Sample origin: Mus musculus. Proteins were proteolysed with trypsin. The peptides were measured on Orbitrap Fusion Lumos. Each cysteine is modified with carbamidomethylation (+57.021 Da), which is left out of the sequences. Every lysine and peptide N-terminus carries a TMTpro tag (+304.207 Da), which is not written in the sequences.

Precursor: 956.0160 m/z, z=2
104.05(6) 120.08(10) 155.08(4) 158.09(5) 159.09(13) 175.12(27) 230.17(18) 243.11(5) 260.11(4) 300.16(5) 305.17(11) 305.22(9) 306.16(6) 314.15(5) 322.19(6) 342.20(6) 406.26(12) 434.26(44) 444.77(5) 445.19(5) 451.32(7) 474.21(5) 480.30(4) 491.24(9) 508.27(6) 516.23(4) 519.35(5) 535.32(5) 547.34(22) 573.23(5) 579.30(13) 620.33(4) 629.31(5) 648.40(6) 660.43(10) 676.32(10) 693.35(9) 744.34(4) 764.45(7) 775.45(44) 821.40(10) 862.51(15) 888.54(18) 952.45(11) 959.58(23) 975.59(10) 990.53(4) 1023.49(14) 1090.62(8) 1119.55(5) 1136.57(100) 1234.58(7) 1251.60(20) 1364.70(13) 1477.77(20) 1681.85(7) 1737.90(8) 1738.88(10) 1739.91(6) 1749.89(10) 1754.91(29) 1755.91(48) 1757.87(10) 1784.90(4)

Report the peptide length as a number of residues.
Residues: 13.

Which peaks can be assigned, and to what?
104.05 → immonium M
120.08 → immonium F
158.09 → y1-NH3
159.09 → immonium W
175.12 → y1
243.11 → int(QN)
260.11 → int(MQ)
300.16 → int(DLA)
305.17 → y2-NH3
305.22 → whole tag
314.15 → int(QNA)
322.19 → y2
342.20 → int(LLD)
406.26 → a1
434.26 → b1
445.19 → int(AMQN)
491.24 → y3-NH3
508.27 → y3
519.35 → a2
547.34 → b2
579.30 → y4
660.43 → b3
676.32 → y5-NH3
693.35 → y5
775.45 → b4
888.54 → b5
952.45 → y7
959.58 → b6
1023.49 → y8
1090.62 → b7
1119.55 → y9-NH3
1136.57 → y9
1234.58 → y10-NH3
1251.60 → y10
1477.77 → y12

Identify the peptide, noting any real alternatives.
{"ELLDLAMQNAWFR": "99%"}

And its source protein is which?
ATP-dependent RNA helicase DDX42 (Ddx42, Q810A7), residues 627 to 639.

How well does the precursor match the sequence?
That is an error of +6.8 ppm, since the calculated m/z is 956.0095.

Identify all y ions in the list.
y1, y2, y3, y4, y5, y7, y8, y9, y10 and y12.

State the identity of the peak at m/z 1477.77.
m/z 1477.77 is due to y12, that is, the last 12 residues (LLDLAMQNAWFR), charge 1+.